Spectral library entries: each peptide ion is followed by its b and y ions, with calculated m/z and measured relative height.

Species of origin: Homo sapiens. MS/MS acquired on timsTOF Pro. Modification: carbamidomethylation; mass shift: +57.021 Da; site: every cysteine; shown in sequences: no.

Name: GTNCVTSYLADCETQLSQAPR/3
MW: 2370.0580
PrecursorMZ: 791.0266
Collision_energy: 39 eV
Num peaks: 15
343.209 870 y3
471.267 999 y4
532.218 704 b5
558.299 893 y5
671.383 462 y6
720.298 719 b7
799.442 401 y7
883.361 545 b8
900.490 900 y8
996.445 394 b9
1029.532 386 y9
1067.483 363 b10
1182.510 538 b11
1189.563 68 y10
1304.590 272 y11

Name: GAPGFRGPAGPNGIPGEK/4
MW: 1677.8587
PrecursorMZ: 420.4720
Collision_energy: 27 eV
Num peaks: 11
272.160 927 y5^2+
430.230 981 y4
470.248 954 y10^2+
483.251 999 b11^2+
540.273 522 b12^2+
547.285 963 y12^2+
600.335 459 y6
702.363 459 b16^2+
811.421 765 b9
811.426 594 y17^2+
811.431 81 y8

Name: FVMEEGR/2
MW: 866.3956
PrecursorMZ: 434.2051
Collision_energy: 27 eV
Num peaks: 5
247.144 230 b2
361.183 87 y3
490.226 365 y4
621.266 999 y5
720.334 207 y6

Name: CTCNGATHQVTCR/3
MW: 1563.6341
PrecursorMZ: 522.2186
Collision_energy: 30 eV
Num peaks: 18
262.086 427 b2
335.150 395 y2
400.695 439 y6^2+
436.197 334 y3
451.219 399 y7^2+
486.738 491 y8^2+
515.248 431 y9^2+
535.266 810 y4
572.270 375 y10^2+
652.285 463 y11^2+
663.324 999 y5
664.218 379 b6
702.809 608 y12^2+
765.265 153 b7
800.383 519 y6
901.431 657 y7
972.468 471 y8
1029.490 298 y9

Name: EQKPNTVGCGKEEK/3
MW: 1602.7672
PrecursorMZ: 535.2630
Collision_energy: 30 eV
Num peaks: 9
590.314 448 y5
597.299 821 b5
609.793 999 y11^2+
673.840 672 y12^2+
698.347 112 b6
750.345 710 y6
797.415 812 b7
807.367 990 y7
906.435 327 y8

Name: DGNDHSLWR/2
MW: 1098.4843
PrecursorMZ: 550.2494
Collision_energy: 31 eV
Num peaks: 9
361.198 821 y2
474.282 545 y3
539.184 654 b5
561.314 999 y4
698.373 394 y5
739.301 551 b7
813.400 778 y6
925.380 389 b8
927.443 788 y7

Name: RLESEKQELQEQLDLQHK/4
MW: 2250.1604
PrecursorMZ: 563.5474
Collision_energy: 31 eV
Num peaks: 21
284.172 104 y2
399.235 217 b3
412.230 217 y3
436.235 372 b7^2+
486.267 196 b4
500.757 416 b8^2+
525.314 235 y4
557.299 999 b9^2+
615.310 395 b5
621.328 407 b10^2+
640.341 214 y5
685.849 717 b11^2+
743.405 372 b6
749.878 437 b12^2+
753.425 369 y6
871.463 178 b7
881.484 155 y7
1000.506 187 b8
1010.527 107 y8
1113.590 196 b9
1138.585 155 y9

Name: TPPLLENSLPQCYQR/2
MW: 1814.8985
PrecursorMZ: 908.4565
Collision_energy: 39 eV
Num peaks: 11
409.245 465 b4
522.329 999 b5
626.271 341 y4
765.414 450 b7
851.383 608 y6
852.446 509 b8
964.467 252 y7
965.530 623 b9
1165.542 307 y9
1294.584 203 y10
1407.669 193 y11

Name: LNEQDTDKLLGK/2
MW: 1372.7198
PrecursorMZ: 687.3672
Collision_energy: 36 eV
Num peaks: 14
357.177 999 b3
430.302 527 y4
485.235 515 b4
558.397 956 y5
600.262 422 b5
673.424 552 y6
816.337 459 b7
889.499 341 y8
944.432 416 b8
1017.557 192 y9
1057.516 335 b9
1146.600 447 y10
1170.600 397 b10
1260.643 298 y11

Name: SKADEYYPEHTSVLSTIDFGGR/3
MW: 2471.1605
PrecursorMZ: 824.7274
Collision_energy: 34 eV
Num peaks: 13
429.187 444 b7^2+
436.230 714 y4
661.288 999 b11^2+
694.304 254 b6
754.339 698 b13^2+
765.389 516 y7
808.407 714 y15^2+
810.881 809 b14^2+
852.421 706 y8
857.368 539 b7
961.463 658 b17^2+
965.505 365 y9
1083.463 817 b9

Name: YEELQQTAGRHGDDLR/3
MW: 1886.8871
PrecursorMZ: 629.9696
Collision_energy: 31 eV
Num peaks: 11
288.203 248 y2
293.113 999 b2
422.156 296 b3
575.278 388 y5
657.315 711 b11^2+
677.335 400 y12^2+
712.337 224 y6
733.877 496 y13^2+
798.398 468 y14^2+
857.395 763 b15^2+
862.919 300 y15^2+

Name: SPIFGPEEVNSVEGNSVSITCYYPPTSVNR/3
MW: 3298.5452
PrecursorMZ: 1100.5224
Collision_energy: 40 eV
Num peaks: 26
289.162 500 y2
385.711 941 y7^2+
388.230 717 y3
445.245 862 b4
502.266 456 b5
576.310 623 y5
628.790 572 y10^2+
673.363 326 y6
679.314 644 y11^2+
728.361 550 b7
770.416 753 y7
779.372 586 y13^2+
828.906 760 y14^2+
933.479 485 y8
956.472 290 b9
1022.476 688 y18^2+
1070.515 196 b10
1096.542 159 y9
1256.573 666 y10
1256.616 999 b12
1286.603 710 y23^2+
1357.620 521 y11
1385.658 362 b13
1428.161 442 y26^2+
1470.705 442 y12
1557.737 239 y13